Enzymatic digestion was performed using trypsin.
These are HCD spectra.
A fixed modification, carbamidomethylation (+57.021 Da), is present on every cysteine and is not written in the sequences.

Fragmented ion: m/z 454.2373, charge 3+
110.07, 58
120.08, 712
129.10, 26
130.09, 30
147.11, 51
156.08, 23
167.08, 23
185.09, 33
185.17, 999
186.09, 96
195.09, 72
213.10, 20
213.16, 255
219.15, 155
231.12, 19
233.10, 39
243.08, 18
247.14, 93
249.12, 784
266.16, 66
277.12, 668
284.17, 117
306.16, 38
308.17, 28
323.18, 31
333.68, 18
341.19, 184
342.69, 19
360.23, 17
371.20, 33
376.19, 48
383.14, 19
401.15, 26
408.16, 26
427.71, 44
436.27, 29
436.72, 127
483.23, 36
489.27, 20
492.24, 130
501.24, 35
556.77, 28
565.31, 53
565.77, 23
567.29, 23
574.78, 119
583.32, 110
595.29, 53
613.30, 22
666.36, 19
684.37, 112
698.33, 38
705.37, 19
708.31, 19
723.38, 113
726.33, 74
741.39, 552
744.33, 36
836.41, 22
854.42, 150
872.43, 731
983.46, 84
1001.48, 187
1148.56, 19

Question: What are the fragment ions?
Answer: a2 185.17, int(FE-CO) 249.12, y8 872.43, Imm-F 120.08, int(FE) 277.12, y7 741.39, b2 213.16, y9 1001.48, y3 341.19, int(VF-CO) 219.15, y8-H2O 854.42, y9-H2O++ 492.24, y8++ 436.72, y10++ 574.78, y2 284.17, y7-H2O 723.38, y6 684.37, y5 583.32, int(VF) 247.14, y9-H2O 983.46, int(GH) 195.09, y2-H2O 266.16, Imm-H 110.07, y5-H2O 565.31, y1 147.11, int(VFE) 376.19, y8-H2O++ 427.71, y9++ 501.24, y7++ 371.20, y3-H2O 323.18, y1-NH3 130.09, y4-H2O 436.27, int(LGH) 308.17, y1-H2O 129.10, int(FEM) 408.16, y10-H2O++ 565.77, b4 489.27, y6-H2O 666.36, y6++ 342.69, y6-H2O++ 333.68, b3 360.23

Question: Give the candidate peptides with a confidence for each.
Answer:
* LVFEMGTELGHK (99%)